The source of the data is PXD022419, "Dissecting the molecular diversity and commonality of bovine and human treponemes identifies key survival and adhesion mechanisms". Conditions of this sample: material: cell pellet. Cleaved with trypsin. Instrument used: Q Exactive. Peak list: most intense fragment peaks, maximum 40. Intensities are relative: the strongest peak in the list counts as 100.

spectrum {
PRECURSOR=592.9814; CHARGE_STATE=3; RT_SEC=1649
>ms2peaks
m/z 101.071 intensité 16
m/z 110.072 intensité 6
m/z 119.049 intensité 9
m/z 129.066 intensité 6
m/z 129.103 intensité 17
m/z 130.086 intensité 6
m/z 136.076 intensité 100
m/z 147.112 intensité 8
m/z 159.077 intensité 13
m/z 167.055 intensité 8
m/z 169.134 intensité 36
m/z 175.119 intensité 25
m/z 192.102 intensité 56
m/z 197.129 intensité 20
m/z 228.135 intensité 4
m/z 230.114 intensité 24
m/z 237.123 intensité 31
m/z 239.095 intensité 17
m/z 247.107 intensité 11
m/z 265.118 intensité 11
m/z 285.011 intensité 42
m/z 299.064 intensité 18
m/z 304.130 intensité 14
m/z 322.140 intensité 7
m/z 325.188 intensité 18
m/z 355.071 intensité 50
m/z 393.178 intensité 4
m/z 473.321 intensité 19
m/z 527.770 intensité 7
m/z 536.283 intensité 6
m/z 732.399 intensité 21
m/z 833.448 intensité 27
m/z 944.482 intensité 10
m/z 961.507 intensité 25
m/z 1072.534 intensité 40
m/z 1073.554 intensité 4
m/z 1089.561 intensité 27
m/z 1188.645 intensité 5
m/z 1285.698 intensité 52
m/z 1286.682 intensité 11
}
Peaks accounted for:
immonium Q	101.071
internal GA	129.066
immonium Y	136.076
internal TG	159.077
internal VP-CO	169.134
y_1	175.119
internal VP	197.129
internal VQ	228.135
internal QT	230.114
a_2	237.123
b_2-H2O	247.107
b_2	265.118
b_3-H2O	304.130
b_3	322.140
internal PVQ	325.188
b_4	393.178
y_4	473.321
y_10-H2O^2	536.283
y_7	732.399
y_8	833.448
b_9	944.482
y_9	961.507
y_10-NH3	1072.534
y_10	1089.561
y_11	1188.645
y_12	1285.698
Peptide matches:
1) YTGAVPVQQTGSDAVKR [99%]
Monoisotopic mass: 1775.9166 Da
Matched intensity: 69%
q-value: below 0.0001
Neutral mass: 1775.922 Da
Residues the ladder does not order: Y1-T2, G11-D13, A14-K16